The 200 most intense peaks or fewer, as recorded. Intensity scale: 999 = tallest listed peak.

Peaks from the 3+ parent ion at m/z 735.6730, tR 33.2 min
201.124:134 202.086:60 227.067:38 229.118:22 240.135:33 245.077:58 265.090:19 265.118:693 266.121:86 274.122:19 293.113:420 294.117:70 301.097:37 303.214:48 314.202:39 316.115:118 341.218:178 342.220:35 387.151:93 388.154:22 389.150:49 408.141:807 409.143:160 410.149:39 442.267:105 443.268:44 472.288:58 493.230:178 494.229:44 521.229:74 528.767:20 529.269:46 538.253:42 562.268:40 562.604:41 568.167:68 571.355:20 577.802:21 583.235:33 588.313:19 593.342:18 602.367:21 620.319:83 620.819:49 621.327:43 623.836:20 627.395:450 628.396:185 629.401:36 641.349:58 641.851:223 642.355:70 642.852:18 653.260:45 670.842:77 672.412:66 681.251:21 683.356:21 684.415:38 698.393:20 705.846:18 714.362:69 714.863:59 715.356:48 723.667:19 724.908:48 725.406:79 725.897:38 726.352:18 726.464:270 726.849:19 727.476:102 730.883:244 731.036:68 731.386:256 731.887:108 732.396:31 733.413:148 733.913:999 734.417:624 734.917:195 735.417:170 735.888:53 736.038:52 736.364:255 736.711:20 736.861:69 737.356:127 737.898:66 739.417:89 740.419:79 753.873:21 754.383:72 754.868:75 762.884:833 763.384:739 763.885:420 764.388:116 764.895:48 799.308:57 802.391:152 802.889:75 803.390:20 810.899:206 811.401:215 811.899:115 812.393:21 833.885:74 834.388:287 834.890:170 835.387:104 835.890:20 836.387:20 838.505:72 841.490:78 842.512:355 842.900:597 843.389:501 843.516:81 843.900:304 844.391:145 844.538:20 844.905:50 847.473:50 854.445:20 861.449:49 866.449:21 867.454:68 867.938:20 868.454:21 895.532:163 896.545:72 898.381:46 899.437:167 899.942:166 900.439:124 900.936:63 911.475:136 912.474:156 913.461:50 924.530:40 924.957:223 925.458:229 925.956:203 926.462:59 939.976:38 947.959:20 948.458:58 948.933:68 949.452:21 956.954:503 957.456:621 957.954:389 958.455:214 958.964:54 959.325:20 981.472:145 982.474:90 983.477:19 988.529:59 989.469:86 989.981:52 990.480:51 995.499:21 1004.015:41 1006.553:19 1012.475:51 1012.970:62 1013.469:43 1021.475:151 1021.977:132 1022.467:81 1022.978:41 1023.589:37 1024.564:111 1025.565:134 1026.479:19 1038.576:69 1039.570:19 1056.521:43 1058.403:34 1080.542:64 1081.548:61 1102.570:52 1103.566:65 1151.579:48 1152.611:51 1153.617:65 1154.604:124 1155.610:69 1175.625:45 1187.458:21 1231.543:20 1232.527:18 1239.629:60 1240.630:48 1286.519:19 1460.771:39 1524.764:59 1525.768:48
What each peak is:
| m/z | ion |
|---|---|
| 303.214 | y2 |
| 627.395 | y5 |
| 314.202 | y5++ |
| 726.464 | y6 |
| 841.490 | y7 |
| 988.529 | y8 |
| 1102.570 | y9 |
| 1239.629 | y10 |
| 620.319 | y10++ |
| 670.842 | y11++ |
| 714.362 | y12++ |
| 1524.764 | y13 |
| 762.884 | y13++ |
| 842.900 | y14++ |
| 899.437 | y15++ |
| 956.954 | y16++ |
| 1021.475 | y17++ |
| 293.113 | b2 |
| 408.141 | b3 |
| 521.229 | b4 |
| 681.251 | b5 |
| 924.530 | y8-CH4SO |
| 1038.576 | y9-CH4SO |
| 1175.625 | y10-CH4SO |
| 705.846 | y12-NH3++ |
| 1460.771 | y13-CH4SO |
| 730.883 | y13-CH4SO++ |
| 753.873 | y13-H2O++ |
| 810.899 | y14-CH4SO++ |
| 834.388 | y14-NH3++ |
| 924.957 | y16-CH4SO++ |
| 1012.475 | y17-H2O++ |
| 265.118 | a2 |
| 493.230 | a4 |
| 653.260 | a5 |
| 201.124 | internal-DI-CO |
| 227.067 | internal-ED-H2O |
| 229.118 | internal-DI |
| 245.077 | internal-ED |
| 274.122 | internal-IC(cam) |
| 389.150 | internal-DIC(cam) |
| 266.121 | a2 isotope |
| 294.117 | b2 isotope |
| 409.143 | b3 isotope |
| 410.149 | b3 2nd isotope |
| 494.229 | a4 isotope |
| 620.819 | y10++ isotope |
| 628.396 | y5 isotope |
| 629.401 | y5 2nd isotope |
| 714.863 | y12++ isotope |
| 731.386 | y13-CH4SO++ isotope |
| 731.887 | y13-CH4SO++ 2nd isotope |
| 763.384 | y13++ isotope |
| 763.885 | y13++ 2nd isotope |
| 764.388 | y13++ 3rd isotope |
| 811.401 | y14-CH4SO++ isotope |
| 811.899 | y14-CH4SO++ 2nd isotope |
| 834.890 | y14-NH3++ isotope |
| 835.387 | y14-NH3++ 2nd isotope |
| 835.890 | y14-NH3++ 3rd isotope |
| 899.942 | y15++ isotope |
| 900.439 | y15++ 2nd isotope |
| 900.936 | y15++ 3rd isotope |
| 925.458 | y16-CH4SO++ isotope |
| 925.956 | y16-CH4SO++ 2nd isotope |
| 926.462 | y16-CH4SO++ 3rd isotope |
| 957.456 | y16++ isotope |
| 957.954 | y16++ 2nd isotope |
| 958.455 | y16++ 3rd isotope |
| 1012.970 | y17-H2O++ isotope |
| 1013.469 | y17-H2O++ 2nd isotope |
| 1021.977 | y17++ isotope |
| 1103.566 | y9 isotope |
| 1240.630 | y10 isotope |
| 1525.768 | y13 isotope |
ID: YEDIC(cam)PSTHNM(ox)DVPNIKR
Match probability: 99%
Not ruled out: -
Mods: carbamidomethylation on C5 and oxidation on M11
Monoisotopic mass: 2203.9990 Da
Precursor error: -0.8 ppm
Bond coverage: 14 of 17
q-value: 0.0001
Measured neutral mass: 2203.997 Da
Order not fixed by the main ion series: P14-I16, K17-R18

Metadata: The sample derives from Homo sapiens. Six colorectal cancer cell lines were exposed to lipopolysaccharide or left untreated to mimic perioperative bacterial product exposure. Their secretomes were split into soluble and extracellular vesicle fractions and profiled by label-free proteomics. Recorded for this sample: health: colorectal cancer. Digestion: trypsin. Instrument used: Q Exactive. Fragmentation used: HCD.